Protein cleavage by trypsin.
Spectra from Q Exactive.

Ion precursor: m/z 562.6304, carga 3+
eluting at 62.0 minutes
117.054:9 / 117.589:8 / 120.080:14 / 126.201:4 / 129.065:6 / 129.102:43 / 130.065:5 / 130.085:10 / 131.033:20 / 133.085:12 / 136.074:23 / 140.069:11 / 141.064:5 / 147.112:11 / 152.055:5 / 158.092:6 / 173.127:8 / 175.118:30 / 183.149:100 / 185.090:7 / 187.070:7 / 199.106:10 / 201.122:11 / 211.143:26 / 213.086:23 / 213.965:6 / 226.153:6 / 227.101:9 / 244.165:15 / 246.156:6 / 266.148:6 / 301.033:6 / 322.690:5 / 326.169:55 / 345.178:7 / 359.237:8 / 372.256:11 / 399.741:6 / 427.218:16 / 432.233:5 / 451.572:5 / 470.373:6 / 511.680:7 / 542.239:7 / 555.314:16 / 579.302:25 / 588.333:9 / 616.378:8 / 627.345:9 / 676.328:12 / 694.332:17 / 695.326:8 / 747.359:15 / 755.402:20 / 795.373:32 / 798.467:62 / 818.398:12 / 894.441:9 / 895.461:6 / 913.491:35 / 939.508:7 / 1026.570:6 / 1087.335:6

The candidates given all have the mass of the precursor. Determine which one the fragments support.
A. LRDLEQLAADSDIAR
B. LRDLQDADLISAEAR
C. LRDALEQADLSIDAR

LRDLEQLAADSDIAR (A). Matching b and y ions: 8 for A, 2 for B and 2 for C.

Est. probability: 99%
Ion assignments:
y1: 175.12
y2: 246.16
y3: 359.24
y6: 676.33
y7: 747.36
y8: 818.40
b5: 627.35
b6: 755.40
y1-NH3: 158.09
Apparently also in the isolation window: ETVTDFWAR (2+, m/z 562.77): y3 432.23, y4 579.30, y5 694.33, y6 795.37, y7 894.44